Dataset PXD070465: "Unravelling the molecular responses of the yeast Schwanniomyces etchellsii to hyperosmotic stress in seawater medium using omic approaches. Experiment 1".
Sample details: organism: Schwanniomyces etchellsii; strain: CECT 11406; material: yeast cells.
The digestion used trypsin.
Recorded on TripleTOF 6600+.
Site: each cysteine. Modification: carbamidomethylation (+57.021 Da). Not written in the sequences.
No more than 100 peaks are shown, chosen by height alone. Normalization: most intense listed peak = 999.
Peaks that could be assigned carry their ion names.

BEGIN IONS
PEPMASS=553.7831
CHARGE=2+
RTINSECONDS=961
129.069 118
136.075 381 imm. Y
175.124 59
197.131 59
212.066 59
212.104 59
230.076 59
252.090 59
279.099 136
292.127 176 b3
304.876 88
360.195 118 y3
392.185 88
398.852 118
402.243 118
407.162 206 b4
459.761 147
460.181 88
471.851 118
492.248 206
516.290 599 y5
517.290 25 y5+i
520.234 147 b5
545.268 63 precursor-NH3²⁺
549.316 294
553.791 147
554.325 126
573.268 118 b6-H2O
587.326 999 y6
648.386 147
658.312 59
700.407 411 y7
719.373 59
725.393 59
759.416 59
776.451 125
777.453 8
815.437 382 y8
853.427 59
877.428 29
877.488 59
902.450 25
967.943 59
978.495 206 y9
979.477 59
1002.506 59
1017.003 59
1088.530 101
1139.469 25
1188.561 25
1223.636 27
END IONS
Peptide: GAYDLAGVANR (0.99)
Modifications: none; Formula: C47H75N15O16; Calculated monoisotopic mass: 1105.5516 Da; Mass error: +0.0 ppm; Residues whose order the peaks leave open: G1-A2, G7-V8, A9-R11